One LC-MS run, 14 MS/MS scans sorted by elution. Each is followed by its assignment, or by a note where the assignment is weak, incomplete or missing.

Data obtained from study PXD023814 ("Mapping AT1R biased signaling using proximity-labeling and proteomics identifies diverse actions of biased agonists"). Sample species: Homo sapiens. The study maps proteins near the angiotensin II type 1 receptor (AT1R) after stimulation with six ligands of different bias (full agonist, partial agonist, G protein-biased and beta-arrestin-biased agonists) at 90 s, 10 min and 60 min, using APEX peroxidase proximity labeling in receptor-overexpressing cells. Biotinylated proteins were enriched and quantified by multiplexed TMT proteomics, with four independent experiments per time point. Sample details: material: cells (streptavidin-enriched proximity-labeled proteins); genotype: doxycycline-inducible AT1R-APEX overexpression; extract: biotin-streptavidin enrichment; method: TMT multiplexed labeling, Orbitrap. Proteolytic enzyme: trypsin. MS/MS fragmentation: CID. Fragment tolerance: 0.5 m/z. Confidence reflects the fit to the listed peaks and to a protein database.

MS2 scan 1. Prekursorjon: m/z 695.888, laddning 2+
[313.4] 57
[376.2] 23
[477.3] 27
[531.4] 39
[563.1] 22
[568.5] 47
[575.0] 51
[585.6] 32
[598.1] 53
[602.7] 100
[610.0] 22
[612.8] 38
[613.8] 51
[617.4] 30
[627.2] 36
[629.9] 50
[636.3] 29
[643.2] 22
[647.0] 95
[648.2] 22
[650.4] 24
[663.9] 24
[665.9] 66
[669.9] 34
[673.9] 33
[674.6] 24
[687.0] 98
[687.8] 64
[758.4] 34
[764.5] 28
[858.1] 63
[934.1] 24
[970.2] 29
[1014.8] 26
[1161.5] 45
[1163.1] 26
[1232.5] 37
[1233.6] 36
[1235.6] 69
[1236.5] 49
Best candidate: unidentified

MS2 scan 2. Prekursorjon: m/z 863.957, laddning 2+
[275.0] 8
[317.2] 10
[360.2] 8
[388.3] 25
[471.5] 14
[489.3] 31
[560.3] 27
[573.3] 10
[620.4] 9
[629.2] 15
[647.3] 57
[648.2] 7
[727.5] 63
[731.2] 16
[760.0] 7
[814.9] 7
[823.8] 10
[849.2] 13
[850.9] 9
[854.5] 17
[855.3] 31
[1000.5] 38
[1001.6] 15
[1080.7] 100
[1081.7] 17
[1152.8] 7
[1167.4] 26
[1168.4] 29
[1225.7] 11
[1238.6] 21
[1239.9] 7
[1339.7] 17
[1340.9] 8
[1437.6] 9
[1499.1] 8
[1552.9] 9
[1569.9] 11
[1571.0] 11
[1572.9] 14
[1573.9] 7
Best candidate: (tmt)-SATASPQQPQAQQR (prob. 99%)
Order not fixed by the main ion series: P6-Q8, P9-Q10, A11-Q13
Fragment annotation:
- 727.5: y6
- 1080.7: y9
- 1238.6: y11
- 1339.7: y12
- 317.2: b1
- 388.3: b2
- 489.3: b3
- 560.3: b4
- 647.3: b5
- 1000.5: b8
- 1225.7: b10
- 1552.9: b13
- 854.5: b7-H2O
- 360.2: a2
- 648.2: b5 M+1
- 1001.6: b8 M+1
- 1081.7: y9 M+1

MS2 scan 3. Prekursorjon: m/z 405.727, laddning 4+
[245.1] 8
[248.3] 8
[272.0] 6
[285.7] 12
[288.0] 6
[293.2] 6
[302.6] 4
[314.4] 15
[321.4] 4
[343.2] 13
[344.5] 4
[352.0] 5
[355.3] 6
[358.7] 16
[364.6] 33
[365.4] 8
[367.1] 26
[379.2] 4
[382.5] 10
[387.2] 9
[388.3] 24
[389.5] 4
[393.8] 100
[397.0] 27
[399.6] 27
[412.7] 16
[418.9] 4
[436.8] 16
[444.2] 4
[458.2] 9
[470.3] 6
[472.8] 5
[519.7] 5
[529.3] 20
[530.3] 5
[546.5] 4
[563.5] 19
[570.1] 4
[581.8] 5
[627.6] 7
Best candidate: (tmt)-HQSVSHGEAAVIR (prob. 99%)
Protein match: Protein sidekick-2 (SDK2, Q58EX2)
Location: 121-133
Order not fixed by the main ion series: S3-V4, S5-E8, V11-R13
Fragment annotation:
- 387.2: y3
- 458.2: y4
- 529.3: y5
- 470.3: y9++
- 563.5: y11++
- 367.1: b1
- 364.6: b8+++
- 581.8: b9++
- 530.3: y5 M+1

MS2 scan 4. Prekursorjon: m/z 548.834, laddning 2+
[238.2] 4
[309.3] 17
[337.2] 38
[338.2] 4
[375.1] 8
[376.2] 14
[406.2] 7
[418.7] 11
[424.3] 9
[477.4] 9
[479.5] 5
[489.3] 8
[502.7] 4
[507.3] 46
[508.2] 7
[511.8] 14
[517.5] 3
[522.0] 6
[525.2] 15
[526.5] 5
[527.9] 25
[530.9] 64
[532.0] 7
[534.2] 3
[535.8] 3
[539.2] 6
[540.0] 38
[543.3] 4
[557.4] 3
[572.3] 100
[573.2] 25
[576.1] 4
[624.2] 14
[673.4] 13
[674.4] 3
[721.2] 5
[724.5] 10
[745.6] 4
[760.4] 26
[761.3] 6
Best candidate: unidentified

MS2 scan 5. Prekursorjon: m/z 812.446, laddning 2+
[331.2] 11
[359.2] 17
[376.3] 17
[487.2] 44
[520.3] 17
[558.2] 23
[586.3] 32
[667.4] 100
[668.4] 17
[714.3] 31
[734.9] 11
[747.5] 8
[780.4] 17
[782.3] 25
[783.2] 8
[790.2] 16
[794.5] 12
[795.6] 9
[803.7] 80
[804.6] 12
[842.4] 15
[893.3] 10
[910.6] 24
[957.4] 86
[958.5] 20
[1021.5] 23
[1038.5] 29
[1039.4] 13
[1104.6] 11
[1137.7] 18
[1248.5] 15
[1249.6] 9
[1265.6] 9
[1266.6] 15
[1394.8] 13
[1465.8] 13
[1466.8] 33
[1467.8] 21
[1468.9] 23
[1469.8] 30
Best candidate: (tmt)-EQVQQDFSGK(tmt) (prob. 99%)
Protein match: Ankyrin-2 (ANK2, Q01484)
Location: 3747-3756
Order not fixed by the main ion series: S8-G9
Fragment annotation:
- 376.3: y1
- 520.3: y3
- 667.4: y4
- 782.3: y5
- 910.6: y6
- 1038.5: y7
- 1137.7: y8
- 1265.6: y9
- 359.2: b1
- 487.2: b2
- 586.3: b3
- 714.3: b4
- 842.4: b5
- 957.4: b6
- 1104.6: b7
- 1248.5: b9
- 1021.5: y7-NH3
- 331.2: a1
- 558.2: a3
- 803.7: p-H2O++
- 668.4: y4 M+1
- 783.2: y5 M+1
- 958.5: b6 M+1
- 1039.4: y7 M+1
- 1249.6: b9 M+1

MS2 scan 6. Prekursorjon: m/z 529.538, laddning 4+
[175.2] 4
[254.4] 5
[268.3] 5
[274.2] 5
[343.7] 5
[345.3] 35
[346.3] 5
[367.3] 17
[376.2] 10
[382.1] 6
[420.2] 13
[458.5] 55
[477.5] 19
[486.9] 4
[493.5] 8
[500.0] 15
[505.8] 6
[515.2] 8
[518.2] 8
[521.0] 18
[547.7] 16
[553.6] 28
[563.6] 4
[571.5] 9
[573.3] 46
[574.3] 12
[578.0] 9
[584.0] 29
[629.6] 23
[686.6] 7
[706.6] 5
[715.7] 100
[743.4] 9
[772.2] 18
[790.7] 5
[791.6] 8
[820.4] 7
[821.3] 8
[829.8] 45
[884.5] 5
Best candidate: (tmt)-DLDLEDIVRNIQASER (prob. 35%)
Fragment annotation:
- 175.2: y1
- 715.7: y12++
- 477.5: y12+++
- 772.2: y13++
- 515.2: y13+++
- 829.8: y14++
- 553.6: y14+++
- 345.3: b1
- 458.5: b2
- 573.3: b3
- 686.6: b4
- 820.4: y14-H2O++
- 574.3: b3 M+1

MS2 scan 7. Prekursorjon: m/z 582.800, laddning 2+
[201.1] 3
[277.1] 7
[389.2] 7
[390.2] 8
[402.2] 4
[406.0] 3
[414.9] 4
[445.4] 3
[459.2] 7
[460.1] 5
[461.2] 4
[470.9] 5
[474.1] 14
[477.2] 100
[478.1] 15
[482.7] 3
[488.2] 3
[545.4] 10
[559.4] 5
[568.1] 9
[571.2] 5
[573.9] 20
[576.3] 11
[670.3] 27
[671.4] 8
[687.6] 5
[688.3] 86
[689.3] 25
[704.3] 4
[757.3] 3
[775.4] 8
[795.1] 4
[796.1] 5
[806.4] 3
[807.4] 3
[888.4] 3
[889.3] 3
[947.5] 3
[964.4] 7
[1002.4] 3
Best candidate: no peptide assigned

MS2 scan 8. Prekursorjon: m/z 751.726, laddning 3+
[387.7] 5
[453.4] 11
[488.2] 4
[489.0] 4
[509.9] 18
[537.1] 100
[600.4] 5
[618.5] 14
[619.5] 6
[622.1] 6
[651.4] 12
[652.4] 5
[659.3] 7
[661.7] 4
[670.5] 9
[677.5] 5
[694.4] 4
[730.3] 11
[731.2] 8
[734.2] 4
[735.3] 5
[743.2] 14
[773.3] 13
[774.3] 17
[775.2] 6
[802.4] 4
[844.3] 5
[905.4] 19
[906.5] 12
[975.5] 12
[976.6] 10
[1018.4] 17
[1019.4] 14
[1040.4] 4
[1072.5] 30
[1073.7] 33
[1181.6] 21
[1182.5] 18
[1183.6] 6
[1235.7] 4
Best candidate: (tmt)-DTQAEMIYPPQVPEHLR (prob. 90%)
Protein match: Prostaglandin G/H synthase 2 (PTGS2, P35354)
Location: 254-270
Order not fixed by the main ion series: D1-E5, P10-V12, P13-L16
Fragment annotation:
- 651.4: y5
- 975.5: y8
- 1072.5: y9
- 1235.7: y10
- 618.5: y10++
- 774.3: b5
- 905.4: b6
- 453.4: b6++
- 1018.4: b7
- 509.9: b7++
- 1181.6: b8
- 802.4: b12++
- 1040.4: b16++
- 537.1: y9++ or y13+++
- 652.4: y5 M+1
- 775.2: b5 M+1
- 906.5: b6 M+1
- 1019.4: b7 M+1
- 1182.5: b8 M+1

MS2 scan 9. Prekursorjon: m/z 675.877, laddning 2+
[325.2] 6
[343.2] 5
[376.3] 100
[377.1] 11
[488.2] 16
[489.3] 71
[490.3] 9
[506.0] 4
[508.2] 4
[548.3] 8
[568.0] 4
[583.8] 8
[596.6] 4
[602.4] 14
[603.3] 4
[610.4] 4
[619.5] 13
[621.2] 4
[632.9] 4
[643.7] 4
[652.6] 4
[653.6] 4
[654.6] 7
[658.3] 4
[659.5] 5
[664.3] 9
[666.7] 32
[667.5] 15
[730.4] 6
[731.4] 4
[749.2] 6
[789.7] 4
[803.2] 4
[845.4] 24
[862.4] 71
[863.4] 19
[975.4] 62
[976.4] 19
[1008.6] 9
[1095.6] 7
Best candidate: (ac)-AAASYDQLLK(tmt) (prob. 99%)
Protein match: Adenomatous polyposis coli protein (APC, P25054)
Location: 2-11
Order not fixed by the main ion series: none
Fragment annotation:
- 376.3: y1
- 489.3: y2
- 602.4: y3
- 730.4: y4
- 845.4: y5
- 1008.6: y6
- 1095.6: y7
- 548.3: y7++
- 583.8: y8++
- 619.5: y9++
- 343.2: b4
- 621.2: b6
- 749.2: b7
- 862.4: b8
- 975.4: b9
- 325.2: b4-H2O
- 488.2: b5-H2O
- 666.7: p-H2O++
- 377.1: y1 M+1
- 490.3: y2 M+1
- 863.4: b8 M+1
- 976.4: b9 M+1

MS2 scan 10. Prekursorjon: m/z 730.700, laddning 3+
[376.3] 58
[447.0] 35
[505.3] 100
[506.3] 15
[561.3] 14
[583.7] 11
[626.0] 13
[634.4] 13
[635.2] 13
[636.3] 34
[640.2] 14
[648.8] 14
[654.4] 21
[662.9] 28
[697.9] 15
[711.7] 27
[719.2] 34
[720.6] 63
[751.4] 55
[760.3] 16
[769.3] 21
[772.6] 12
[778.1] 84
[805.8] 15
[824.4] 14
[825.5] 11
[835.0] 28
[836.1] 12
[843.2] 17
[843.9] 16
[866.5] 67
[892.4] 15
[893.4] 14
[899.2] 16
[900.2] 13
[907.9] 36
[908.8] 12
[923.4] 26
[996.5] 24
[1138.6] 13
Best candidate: no confident match

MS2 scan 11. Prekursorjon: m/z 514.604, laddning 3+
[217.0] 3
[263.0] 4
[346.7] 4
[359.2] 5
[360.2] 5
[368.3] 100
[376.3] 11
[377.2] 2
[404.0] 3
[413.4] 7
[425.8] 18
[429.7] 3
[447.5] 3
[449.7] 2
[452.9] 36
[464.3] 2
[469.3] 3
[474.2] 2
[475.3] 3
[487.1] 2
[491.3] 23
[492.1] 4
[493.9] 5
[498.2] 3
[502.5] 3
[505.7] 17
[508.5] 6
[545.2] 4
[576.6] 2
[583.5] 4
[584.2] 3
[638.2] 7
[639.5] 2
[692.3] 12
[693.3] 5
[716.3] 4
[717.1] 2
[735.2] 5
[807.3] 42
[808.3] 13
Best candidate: (tmt)-DEAFDPFDK(tmt) (prob. 99%)
Protein match: 1-phosphatidylinositol 4,5-bisphosphate phosphodiesterase gamma-1 (PLCG1, P19174)
Location: 1071-1079
Order not fixed by the main ion series: D1-E2
Fragment annotation:
- 376.3: y1
- 491.3: y2
- 368.3: y4++
- 425.8: y5++
- 474.2: b2
- 545.2: b3
- 692.3: b4
- 346.7: b4++
- 807.3: b5
- 452.9: b6++
- 377.2: y1 M+1
- 492.1: y2 M+1
- 693.3: b4 M+1
- 808.3: b5 M+1

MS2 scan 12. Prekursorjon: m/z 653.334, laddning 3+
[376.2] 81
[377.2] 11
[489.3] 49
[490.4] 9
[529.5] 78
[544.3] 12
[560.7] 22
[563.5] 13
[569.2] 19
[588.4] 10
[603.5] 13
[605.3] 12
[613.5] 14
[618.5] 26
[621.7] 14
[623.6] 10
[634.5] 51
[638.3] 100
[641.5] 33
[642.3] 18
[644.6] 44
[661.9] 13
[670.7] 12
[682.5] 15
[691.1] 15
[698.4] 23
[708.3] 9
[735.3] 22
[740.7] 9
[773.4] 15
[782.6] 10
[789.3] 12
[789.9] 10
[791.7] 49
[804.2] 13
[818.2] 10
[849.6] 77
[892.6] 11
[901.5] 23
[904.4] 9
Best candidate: (ac)-SMPDAM(ox)PLPGVGEELK(tmt) (prob. 98%)
Protein match: S-adenosylhomocysteine hydrolase-like protein 1 (AHCYL1, O43865)
Location: 2-17
Order not fixed by the main ion series: S1-M2, P3-A5, P7-L8, P9-V11, G12-E13
Fragment annotation:
- 376.2: y1
- 489.3: y2
- 618.5: y3
- 804.2: y5
- 529.5: y8++
- 634.5: y10++
- 708.3: y11++
- 849.6: y14++
- 544.3: b5
- 691.1: b6
- 901.5: b8
- 670.7: b13++
- 735.3: b14++
- 791.7: b15++
- 377.2: y1 M+1
- 490.4: y2 M+1

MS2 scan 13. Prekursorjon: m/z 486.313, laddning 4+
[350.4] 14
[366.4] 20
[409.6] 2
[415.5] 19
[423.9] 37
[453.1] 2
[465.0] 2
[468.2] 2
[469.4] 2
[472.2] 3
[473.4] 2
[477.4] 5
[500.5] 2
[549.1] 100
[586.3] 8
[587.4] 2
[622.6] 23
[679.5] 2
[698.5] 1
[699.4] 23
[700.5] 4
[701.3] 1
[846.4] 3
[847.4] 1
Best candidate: (tmt)-GSVLLFPSRPGLLK(tmt) (prob. 90%)
Protein match: tRNA (34-2'-O)-methyltransferase regulator WDR6 (WDR6, Q9NNW5)
Location: 513-526
Order not fixed by the main ion series: G1-L4, P7-K14
Fragment annotation:
- 549.1: y8++
- 366.4: y8+++
- 622.6: y9++
- 415.5: y9+++
- 453.1: y10+++
- 586.3: b4
- 699.4: b5
- 350.4: b5++
- 846.4: b6
- 423.9: b6++
- 587.4: b4 M+1
- 700.5: b5 M+1
- 847.4: b6 M+1

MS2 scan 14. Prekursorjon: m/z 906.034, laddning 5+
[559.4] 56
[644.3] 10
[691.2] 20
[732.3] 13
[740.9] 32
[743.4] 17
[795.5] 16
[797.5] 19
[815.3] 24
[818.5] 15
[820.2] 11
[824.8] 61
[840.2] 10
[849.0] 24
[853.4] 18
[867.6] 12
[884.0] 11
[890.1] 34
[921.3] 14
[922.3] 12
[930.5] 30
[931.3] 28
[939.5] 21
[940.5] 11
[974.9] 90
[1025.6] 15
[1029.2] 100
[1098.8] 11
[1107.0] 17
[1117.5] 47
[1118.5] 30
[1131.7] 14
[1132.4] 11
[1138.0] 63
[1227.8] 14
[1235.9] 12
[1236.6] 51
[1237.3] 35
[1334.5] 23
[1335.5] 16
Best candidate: (tmt)-VEYTPYEEGLHSVDVTYDGSPVPSSPFQVPVTEGC(cam)DPSR (prob. 90%)
Protein match: Filamin-A (FLNA, P21333)
Location: 1319-1357
Order not fixed by the main ion series: V1-V13, D14-V15, T16-S20, P21-V22, P23-V29, P30-V31, G34-R39
Fragment annotation:
- 691.2: y6
- 820.2: y7
- 921.3: y8
- 1117.5: y10
- 559.4: y10++
- 930.5: y17++
- 867.6: b13++
- 974.9: b15++
- 1235.9: b20++
- 1334.5: b22++
- 1118.5: y10 M+1